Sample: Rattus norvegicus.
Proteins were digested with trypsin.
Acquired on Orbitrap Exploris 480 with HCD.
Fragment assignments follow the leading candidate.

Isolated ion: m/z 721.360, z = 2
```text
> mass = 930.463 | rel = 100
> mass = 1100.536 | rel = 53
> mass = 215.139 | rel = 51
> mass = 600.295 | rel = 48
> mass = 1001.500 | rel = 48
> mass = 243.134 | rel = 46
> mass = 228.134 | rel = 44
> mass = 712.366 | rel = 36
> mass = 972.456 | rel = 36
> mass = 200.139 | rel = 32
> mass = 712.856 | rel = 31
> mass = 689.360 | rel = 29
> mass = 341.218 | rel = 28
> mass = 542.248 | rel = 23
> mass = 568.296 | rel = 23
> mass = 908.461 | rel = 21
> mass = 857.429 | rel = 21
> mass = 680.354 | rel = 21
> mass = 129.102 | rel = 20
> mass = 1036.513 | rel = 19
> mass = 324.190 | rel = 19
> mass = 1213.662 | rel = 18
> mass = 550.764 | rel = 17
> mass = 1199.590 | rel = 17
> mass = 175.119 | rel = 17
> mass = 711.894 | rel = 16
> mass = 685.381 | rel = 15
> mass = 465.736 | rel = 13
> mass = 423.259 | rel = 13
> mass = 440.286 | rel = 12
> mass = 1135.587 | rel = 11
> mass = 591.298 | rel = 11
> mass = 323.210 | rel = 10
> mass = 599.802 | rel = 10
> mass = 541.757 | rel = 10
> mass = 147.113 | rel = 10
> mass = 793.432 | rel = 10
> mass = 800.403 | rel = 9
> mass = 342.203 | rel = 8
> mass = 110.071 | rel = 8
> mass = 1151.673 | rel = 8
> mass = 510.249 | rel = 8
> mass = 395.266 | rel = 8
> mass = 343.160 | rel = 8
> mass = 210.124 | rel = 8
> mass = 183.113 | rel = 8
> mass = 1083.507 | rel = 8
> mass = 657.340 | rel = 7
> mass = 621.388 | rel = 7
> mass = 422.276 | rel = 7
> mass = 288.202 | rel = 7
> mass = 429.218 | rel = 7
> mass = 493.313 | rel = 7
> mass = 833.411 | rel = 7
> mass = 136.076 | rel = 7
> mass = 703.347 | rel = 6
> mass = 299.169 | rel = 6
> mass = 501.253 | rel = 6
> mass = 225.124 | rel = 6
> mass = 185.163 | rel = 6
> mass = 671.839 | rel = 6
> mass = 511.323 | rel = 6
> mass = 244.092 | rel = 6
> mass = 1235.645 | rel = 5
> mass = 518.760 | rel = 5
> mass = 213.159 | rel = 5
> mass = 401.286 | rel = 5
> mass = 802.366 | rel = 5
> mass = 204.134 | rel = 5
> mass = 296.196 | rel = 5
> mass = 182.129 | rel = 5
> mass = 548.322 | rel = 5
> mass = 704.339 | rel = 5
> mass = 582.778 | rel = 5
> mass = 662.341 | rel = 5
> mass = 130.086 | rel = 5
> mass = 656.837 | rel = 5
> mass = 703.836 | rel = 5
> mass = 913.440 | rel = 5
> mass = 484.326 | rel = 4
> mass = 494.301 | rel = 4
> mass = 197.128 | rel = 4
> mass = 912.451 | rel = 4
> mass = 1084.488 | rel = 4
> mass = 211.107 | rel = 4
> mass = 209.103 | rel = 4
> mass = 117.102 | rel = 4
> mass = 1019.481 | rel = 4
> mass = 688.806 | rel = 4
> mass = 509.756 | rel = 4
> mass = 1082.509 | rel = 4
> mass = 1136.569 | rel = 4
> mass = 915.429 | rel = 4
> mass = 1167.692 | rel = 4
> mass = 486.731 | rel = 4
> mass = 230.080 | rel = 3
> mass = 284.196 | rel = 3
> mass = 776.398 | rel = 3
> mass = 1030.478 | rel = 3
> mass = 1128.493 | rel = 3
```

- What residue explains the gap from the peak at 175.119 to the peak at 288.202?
  The two peaks differ by 113.083; this matches leucine or isoleucine (L/I), residue mass 113.084.

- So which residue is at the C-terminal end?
  Arginine (R).

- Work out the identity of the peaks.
  175.119 [y1] | 288.202 [y2] | 401.286 [y3] | 548.322 [y4] | 685.381 [y5] | 800.403 [y6] | 857.429 [y7] | 429.218 [y7++] | 972.456 [y8] | 486.731 [y8++] | 550.764 [y9++] | 1199.590 [y10] | 600.295 [y10++] | 656.837 [y11++] | 243.134 [b2] | 342.203 [b3] | 484.326 [y4-CH4SO] | 793.432 [y7-CH4SO] | 908.461 [y8-CH4SO] | 1036.513 [y9-CH4SO] | 1082.509 [y9-H2O] | 518.760 [y9-CH4SO++] | 541.757 [y9-H2O++] | 542.248 [y9-NH3++] | 1135.587 [y10-CH4SO] | 568.296 [y10-CH4SO++] | 225.124 [b2-H2O] | 324.190 [b3-H2O] | 215.139 [a2] | 689.360 [precursor-CH4SO++] | 185.163 [internal IV-CO] | 200.139 [internal VQ-CO] | 213.159 [internal IV] | 228.134 [internal VQ] | 244.092 [internal QD] | 341.218 [internal IVQ] | 343.160 [internal VQD] | 110.071 [Imm-H] | 657.340 [y11++ isotope]

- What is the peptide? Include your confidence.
  EIVQDGDHM[Oxidation]IIR
How sure: 99%
Other contenders: none found

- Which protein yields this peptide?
  Retinol-binding protein 1 (Rbp1, P02696), residues 42 to 53.